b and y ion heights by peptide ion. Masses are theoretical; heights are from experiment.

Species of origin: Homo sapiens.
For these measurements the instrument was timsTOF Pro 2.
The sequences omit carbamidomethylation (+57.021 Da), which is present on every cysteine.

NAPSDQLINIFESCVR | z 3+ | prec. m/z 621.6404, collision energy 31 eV
'521.250': 51 <y4>
'613.258': 43 <b6>
'650.293': 48 <y5>
'726.342': 26 <b7>
'797.361': 100 <y6>
'839.417': 33 <y14²⁺>
'839.426': 28 <b8>
'910.445': 28 <y7>
'953.469': 21 <b9>
'1024.488': 29 <y8>
'1066.553': 24 <b10>
'1137.572': 30 <y9>
'1250.656': 20 <y10>

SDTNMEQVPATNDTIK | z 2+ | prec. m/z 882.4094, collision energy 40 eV
'203.066': 45 <b2>
'361.245': 71 <y3>
'476.271': 59 <y4>
'549.197': 68 <b5>
'590.314': 41 <y5>
'678.240': 66 <b6>
'691.362': 85 <y6>
'762.399': 59 <y7>
'806.299': 81 <b7>
'859.452': 99 <y8>
'905.367': 75 <b8>
'958.520': 100 <y9>
'1073.457': 37 <b10>
'1086.579': 47 <y10>
'1215.622': 40 <y11>

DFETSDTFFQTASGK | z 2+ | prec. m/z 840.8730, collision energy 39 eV
'204.134': 81 <y2>
'263.103': 46 <b2>
'291.166': 54 <y3>
'362.203': 58 <y4>
'392.145': 67 <b3>
'463.251': 80 <y5>
'493.193': 100 <b4>
'580.225': 20 <b5>
'591.310': 58 <y6>
'695.252': 52 <b6>
'738.378': 35 <y7>
'796.300': 34 <b7>
'885.446': 51 <y8>
'986.494': 31 <y9>
'1090.436': 35 <b9>
'1101.521': 66 <y10>
'1188.553': 34 <y11>
'1289.601': 32 <y12>
'1390.580': 35 <b12>

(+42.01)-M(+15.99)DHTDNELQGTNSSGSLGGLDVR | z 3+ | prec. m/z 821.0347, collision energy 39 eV
'274.187': 45 <y2>
'408.732': 47 <y8²⁺>
'451.153': 62 <b7²⁺>
'502.298': 53 <y4>
'507.695': 48 <b8²⁺>
'543.187': 51 <b4>
'559.320': 57 <y5>
'571.725': 65 <b9²⁺>
'581.297': 62 <y12²⁺>
'600.235': 40 <b10²⁺>
'616.341': 81 <y6>
'650.759': 69 <b11²⁺>
'658.214': 18 <b5>
'724.360': 51 <y15²⁺>
'729.425': 57 <y7>
'751.297': 59 <b13²⁺>
'772.257': 32 <b6>
'780.902': 67 <y16²⁺>
'816.457': 49 <y8>
'845.424': 39 <y17²⁺>
'873.479': 51 <y9>
'901.299': 100 <b7>
'960.511': 19 <y10>
'1014.383': 53 <b8>
'1047.543': 19 <y11>
'1136.525': 38 <y22²⁺>
'1142.442': 29 <b9>
'1161.586': 23 <y12>
'1262.634': 32 <y13>
'1300.511': 4 <b11>
'1319.655': 24 <y14>
'1414.554': 25 <b12>
'1447.714': 31 <y15>

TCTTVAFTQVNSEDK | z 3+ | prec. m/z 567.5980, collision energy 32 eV
'262.086': 47 <b2>
'262.140': 99 <y2>
'391.182': 51 <y3>
'478.214': 100 <y4>
'563.249': 28 <b5>
'569.772': 18 <y10²⁺>
'592.257': 53 <y5>
'634.286': 65 <b6>
'691.326': 52 <y6>
'781.355': 24 <b7>
'819.384': 47 <y7>
'920.432': 34 <y8>

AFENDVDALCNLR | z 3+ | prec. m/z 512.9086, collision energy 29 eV
'219.113': 14 <b2>
'281.642': 13 <y4²⁺>
'288.203': 20 <y2>
'338.184': 13 <y5²⁺>
'348.155': 9 <b3>
'402.246': 6 <y3>
'462.198': 10 <b4>
'538.264': 5 <y9²⁺>
'562.277': 100 <y4>
'577.225': 22 <b5>
'675.361': 38 <y5>
'676.294': 7 <b6>
'733.341': 6 <y12²⁺>
'746.398': 19 <y6>
'791.321': 27 <b7>
'861.425': 24 <y7>
'862.358': 8 <b8>
'960.493': 4 <y8>
'1075.520': 4 <y9>

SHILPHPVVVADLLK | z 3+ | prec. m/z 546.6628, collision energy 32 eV
'225.098': 47 <b2>
'338.182': 18 <b3>
'343.193': 42 <b6²⁺>
'373.281': 26 <y3>
'451.266': 44 <b4>
'477.305': 100 <y9²⁺>
'488.308': 34 <y4>
'490.787': 49 <b9²⁺>
'545.835': 44 <y10²⁺>
'548.319': 28 <b5>
'559.345': 28 <y5>
'594.361': 64 <y11²⁺>
'633.354': 45 <b12²⁺>
'650.903': 62 <y12²⁺>
'658.413': 45 <y6>
'685.378': 53 <b6>
'707.445': 42 <y13²⁺>
'757.482': 35 <y7>
'856.550': 41 <y8>
'953.603': 38 <y9>
'1265.700': 29 <b12>

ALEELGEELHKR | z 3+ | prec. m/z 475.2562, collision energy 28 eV
'303.214': 40 <y2>
'434.735': 40 <y7²⁺>
'440.273': 27 <y3>
'443.214': 49 <b4>
'491.277': 36 <y8²⁺>
'553.357': 42 <y4>
'555.799': 100 <y9²⁺>
'620.320': 52 <y10²⁺>
'682.399': 40 <y5>
'868.464': 22 <y7>
'981.548': 52 <y8>

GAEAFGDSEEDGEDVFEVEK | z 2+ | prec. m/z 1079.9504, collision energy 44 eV
'375.224': 87 <y3>
'476.214': 77 <b5>
'504.266': 87 <y4>
'648.262': 60 <b7>
'735.294': 46 <b8>
'994.473': 61 <y8>
'1108.406': 61 <b11>
'1295.564': 100 <y11>
'1409.498': 45 <b14>

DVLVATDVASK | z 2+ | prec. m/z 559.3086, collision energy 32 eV
'215.103': 28 <b2>
'234.145': 28 <y2>
'305.182': 53 <y3>
'328.187': 28 <b3>
'404.250': 44 <y4>
'427.255': 30 <b4>
'498.292': 21 <b5>
'519.277': 38 <y5>
'599.340': 47 <b6>
'620.325': 50 <y6>
'691.362': 100 <y7>
'714.367': 44 <b7>
'790.430': 60 <y8>
'903.515': 69 <y9>
'971.504': 13 <b10>

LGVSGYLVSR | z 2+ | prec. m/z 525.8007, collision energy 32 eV
'262.151': 17 <y2>
'270.181': 13 <b3>
'357.213': 14 <b4>
'361.219': 24 <y3>
'474.303': 11 <y4>
'637.367': 10 <y5>
'694.388': 42 <y6>
'781.420': 100 <y7>
'880.489': 18 <y8>
'937.510': 22 <y9>